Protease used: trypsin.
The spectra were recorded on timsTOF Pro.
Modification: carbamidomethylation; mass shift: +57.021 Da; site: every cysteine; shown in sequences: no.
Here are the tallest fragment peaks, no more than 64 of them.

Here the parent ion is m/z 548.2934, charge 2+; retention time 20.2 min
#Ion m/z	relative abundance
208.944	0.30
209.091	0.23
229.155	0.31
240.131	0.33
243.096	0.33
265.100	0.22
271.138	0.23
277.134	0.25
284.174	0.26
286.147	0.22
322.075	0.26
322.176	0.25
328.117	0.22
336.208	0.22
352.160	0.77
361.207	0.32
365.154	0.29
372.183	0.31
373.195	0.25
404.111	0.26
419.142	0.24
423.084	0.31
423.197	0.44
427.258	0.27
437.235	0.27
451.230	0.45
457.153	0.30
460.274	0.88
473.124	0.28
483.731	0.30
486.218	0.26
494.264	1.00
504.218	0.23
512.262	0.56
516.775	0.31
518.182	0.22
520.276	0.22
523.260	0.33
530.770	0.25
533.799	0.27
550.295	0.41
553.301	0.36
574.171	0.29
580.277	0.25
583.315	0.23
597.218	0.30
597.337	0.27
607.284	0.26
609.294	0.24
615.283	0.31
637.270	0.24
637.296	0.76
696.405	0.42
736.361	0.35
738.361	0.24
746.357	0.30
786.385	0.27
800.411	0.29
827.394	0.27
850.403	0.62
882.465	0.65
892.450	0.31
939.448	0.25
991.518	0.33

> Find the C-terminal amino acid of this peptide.
Lysine, written K.

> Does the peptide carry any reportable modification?
No.

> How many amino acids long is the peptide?
10 residues in total.

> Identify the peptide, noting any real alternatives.
NVGEVHVDVK
Probability: 99%

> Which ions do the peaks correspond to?
  460.274 y4
  882.465 y8
  850.403 b8
  696.405 y6
  361.207 y3
  229.155 y2-NH3
  597.337 y5
  271.138 b3